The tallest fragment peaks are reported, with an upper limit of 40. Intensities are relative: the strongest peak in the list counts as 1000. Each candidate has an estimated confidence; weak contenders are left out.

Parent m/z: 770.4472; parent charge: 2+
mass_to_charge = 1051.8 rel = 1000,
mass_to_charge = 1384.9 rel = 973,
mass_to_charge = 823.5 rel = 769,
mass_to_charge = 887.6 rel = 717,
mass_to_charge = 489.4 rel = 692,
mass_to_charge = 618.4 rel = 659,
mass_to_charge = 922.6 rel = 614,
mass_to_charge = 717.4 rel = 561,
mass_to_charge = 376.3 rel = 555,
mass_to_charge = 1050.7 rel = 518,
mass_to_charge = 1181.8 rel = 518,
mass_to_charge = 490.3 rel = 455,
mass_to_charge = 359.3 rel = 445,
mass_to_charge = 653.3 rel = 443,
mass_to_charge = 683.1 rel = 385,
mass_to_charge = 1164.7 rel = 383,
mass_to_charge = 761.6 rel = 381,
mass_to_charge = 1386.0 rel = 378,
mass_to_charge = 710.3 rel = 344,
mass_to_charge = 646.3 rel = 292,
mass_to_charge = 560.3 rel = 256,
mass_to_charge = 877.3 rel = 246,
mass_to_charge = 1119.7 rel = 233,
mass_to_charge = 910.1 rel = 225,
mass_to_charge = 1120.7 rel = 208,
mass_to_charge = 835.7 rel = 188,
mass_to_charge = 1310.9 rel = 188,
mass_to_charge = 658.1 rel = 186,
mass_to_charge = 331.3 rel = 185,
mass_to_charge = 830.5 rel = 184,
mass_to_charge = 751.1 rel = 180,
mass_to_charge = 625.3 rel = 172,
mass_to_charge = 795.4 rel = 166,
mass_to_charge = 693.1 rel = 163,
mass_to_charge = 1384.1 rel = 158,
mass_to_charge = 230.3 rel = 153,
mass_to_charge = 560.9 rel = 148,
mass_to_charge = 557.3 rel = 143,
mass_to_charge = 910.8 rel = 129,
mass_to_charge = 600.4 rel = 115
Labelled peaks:
331.3: a1
359.3: b1
376.3: y1
489.4: y2
600.4: y3-H2O
618.4: y3
625.3: a3
653.3: b3
710.3: b4
717.4: y4
761.6: prec-H2O^2+
823.5: b5
830.5: y5
887.6: y6
922.6: b6
1050.7: y7
1164.7: b8
1181.8: y8
Candidate peptides: {"(tmt)-EMYGLVEIK(tmt)": "99%"}
Mass error: +0.9 ppm
Intensity explained: 56%
Backbone bonds with an ion: 8 of 8
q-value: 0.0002
Protein: Small nuclear ribonucleoprotein component (PAPYR_3939, A0ABQ8UKZ9)
Residues: 693-701
Neutral mass: 1538.880 Da

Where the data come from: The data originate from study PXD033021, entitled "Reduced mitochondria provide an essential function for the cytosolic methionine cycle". The sample was taken from Paratrimastix pyriformis. Differential centrifugation fractions (9 pellets plus cytosol); SP3 trypsin digestion; TMT10plex labelling; pooled and high-pH reversed-phase fractionated into 8 fractions; nanoLC on 50 cm EASY-Spray column, Orbitrap Fusion SPS-MS3. Sample details: material: cells; tmt channels: differential centrifugation subcellular fractions (LOPIT). Cleaved with trypsin. Mass spectrometer: Orbitrap Fusion. Fragmentation method: CID. The fragment scans are low resolution (about ±0.5 m/z).